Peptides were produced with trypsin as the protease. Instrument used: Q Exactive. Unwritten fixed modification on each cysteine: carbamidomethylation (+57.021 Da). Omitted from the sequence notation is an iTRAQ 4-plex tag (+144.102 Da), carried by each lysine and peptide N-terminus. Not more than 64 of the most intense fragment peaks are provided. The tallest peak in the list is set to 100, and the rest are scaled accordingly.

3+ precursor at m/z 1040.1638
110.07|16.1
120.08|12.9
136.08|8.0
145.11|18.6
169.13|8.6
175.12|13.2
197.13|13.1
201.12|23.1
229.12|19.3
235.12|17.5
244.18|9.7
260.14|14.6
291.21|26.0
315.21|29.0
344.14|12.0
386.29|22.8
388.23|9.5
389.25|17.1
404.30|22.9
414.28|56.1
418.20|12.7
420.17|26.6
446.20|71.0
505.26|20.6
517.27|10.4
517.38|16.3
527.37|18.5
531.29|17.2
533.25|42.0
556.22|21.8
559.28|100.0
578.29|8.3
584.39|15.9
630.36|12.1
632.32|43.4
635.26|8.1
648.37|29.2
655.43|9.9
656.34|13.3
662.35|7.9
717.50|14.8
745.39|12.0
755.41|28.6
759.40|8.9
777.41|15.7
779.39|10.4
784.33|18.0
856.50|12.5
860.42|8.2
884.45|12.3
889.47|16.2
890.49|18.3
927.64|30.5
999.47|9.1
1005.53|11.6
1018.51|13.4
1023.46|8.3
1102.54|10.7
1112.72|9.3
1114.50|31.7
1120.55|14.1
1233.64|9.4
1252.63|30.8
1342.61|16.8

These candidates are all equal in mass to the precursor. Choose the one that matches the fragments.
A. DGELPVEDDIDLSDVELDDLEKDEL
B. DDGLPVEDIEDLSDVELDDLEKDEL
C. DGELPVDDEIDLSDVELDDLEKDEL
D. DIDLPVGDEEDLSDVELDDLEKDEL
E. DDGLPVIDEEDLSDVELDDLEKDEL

Which one? A, DGELPVEDDIDLSDVELDDLEKDEL.

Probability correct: 0.99
Interpreted peaks: whole tag at 145.11, b1 at 260.14, VED internal at 344.14, a3 at 418.20, b3 at 446.20, EKD internal at 517.27, a4 at 531.29, PVEDD internal at 556.22, b4 at 559.28, y4-H2O at 630.36, y4 at 648.37, b5 at 656.34, b6 at 755.41, y5-H2O at 759.40, y5 at 777.41, b7 at 884.45, y6 at 890.49, b8 at 999.47, y7 at 1005.53, y8-H2O at 1102.54, b9 at 1114.50, y8 at 1120.55, y9 at 1233.64, b11 at 1342.61